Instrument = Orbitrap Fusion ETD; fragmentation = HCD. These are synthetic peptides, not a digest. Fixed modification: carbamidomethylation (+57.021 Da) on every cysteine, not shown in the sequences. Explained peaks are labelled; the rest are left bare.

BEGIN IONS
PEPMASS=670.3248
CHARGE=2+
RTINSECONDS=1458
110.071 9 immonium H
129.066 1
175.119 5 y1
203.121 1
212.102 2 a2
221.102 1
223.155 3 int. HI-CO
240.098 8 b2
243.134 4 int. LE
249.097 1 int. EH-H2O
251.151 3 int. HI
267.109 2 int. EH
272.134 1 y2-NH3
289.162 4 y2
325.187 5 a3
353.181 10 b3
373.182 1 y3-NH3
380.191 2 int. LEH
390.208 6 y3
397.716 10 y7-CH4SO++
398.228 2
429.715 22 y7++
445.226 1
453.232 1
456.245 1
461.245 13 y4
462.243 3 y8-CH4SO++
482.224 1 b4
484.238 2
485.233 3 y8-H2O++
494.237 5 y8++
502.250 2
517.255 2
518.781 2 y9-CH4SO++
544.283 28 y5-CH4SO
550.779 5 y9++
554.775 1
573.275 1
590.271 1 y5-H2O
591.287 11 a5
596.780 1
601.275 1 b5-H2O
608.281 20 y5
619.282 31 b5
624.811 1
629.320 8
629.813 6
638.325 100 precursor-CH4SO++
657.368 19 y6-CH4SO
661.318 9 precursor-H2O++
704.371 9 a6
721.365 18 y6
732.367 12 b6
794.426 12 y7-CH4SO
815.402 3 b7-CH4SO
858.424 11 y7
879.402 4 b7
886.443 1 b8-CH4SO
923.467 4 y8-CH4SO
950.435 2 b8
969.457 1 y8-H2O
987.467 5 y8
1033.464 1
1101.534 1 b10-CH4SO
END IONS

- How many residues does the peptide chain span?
  Residues: 11.

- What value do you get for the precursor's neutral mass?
  By the relation M = (m/z − 1.00728) × 2, M is 1338.635 Da.

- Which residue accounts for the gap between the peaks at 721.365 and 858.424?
  Here the gap is 137.059, a match for histidine (H) with its residue mass of 137.059.

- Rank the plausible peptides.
  (-17.03)-QQLEHIM(+15.99)ATNR
Probability: 99%

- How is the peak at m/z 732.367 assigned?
  Peak m/z 732.367 -> b6: the first 6 residues (QQLEHI), charge 1+.

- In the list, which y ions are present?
  y1, y2, y3, y4, y5, y6, y7, y8 and y9.

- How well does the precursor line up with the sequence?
  Calc. m/z 670.3248, error 0.0 ppm.

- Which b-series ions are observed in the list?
  b2, b3, b4, b5, b6, b7 and b8.